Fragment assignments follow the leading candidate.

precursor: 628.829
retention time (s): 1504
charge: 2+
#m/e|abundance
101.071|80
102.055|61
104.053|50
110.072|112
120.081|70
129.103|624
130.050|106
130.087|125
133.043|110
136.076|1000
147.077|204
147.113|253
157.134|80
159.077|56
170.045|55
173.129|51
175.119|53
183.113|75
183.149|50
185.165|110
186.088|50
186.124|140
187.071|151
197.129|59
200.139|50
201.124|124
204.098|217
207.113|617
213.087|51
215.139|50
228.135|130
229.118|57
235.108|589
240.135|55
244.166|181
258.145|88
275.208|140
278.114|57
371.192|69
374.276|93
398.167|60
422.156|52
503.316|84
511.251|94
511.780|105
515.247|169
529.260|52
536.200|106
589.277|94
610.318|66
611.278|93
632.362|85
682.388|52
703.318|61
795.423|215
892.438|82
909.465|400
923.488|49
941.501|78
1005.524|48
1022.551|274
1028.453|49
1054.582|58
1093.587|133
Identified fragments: 147.113: y1 +K, 275.208: y2 +K, 374.276: y3 +V, 503.316: y4 +E, 632.362: y5 +E, 795.423: y6 +Y, 909.465: y7 +N, 1022.551: y8 +L, 511.780: y8 2+, 1093.587: y9 +A, 235.108: b2 +YA, 129.103: y1-H2O, 130.087: y1-NH3, 892.438: y7-NH3, 1005.524: y8-NH3, 207.113: a2, 200.139: internal-LN-CO, 201.124: internal-EV-CO, 228.135: internal-LN, 229.118: internal-EV, 278.114: internal-NY, 422.156: internal-YEE, 536.200: internal-NYEE, 102.055: imm E, 136.076: imm Y
Best hit: YALNYEEVKK
Estimated probability: 99%
Close rivals: -
Mods: none; Intensity explained: 62%; Backbone bonds with an ion: 9 of 9; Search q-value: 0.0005; From protein: 40S ribosomal protein S4 (LOC116290685, A0A6P8HDA6); Measured neutral mass: 1255.643 Da

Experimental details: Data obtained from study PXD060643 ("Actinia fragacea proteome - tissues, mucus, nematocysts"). organism=Actinia fragacea. Sample conditions: extract: SDT buffer protein extract, trypsin digest. Digestion was done with trypsin. Measured on Q Exactive HF (HCD).